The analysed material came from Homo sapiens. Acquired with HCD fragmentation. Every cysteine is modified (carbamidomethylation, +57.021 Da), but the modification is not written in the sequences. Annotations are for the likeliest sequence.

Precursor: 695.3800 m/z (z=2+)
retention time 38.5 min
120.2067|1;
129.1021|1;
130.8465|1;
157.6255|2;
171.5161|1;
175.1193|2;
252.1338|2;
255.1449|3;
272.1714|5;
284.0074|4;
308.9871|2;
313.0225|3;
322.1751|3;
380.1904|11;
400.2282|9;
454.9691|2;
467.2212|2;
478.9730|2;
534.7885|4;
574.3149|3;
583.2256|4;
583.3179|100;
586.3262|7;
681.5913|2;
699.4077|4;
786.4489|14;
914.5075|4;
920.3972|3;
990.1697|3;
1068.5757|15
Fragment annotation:
y1: 175.1193
PPG internal: 252.1338
y2-NH3: 255.1449
y2: 272.1714
b3: 322.1751
PPGQ internal: 380.1904
y4: 400.2282
PPGQS internal: 467.2212
y11²⁺: 534.7885
y12-H2O²⁺: 574.3149
y12²⁺: 583.3179
y6: 586.3262
y7: 699.4077
y8: 786.4489
y9: 914.5075
y11: 1068.5757
Putative peptide: [-17.0265]-QLPPGQSLSVGAPR
Confidence in the match: very strong
Modified residues: cyclisation to pyroglutamate on the N-terminus | Chemical formula: C61H100N18O19 | Calculated monoisotopic mass: 1388.7412 Da | Explained intensity: 86% | Bonds covered: 9 of 13 | Source protein: Protein PRRC2B (PRRC2B, Q5JSZ5) | Taxon: Homo sapiens | Measured neutral mass: 1388.745 Da | Residues whose order the peaks leave open: Q1-L2, P4-G5, S9-V10, G11-A12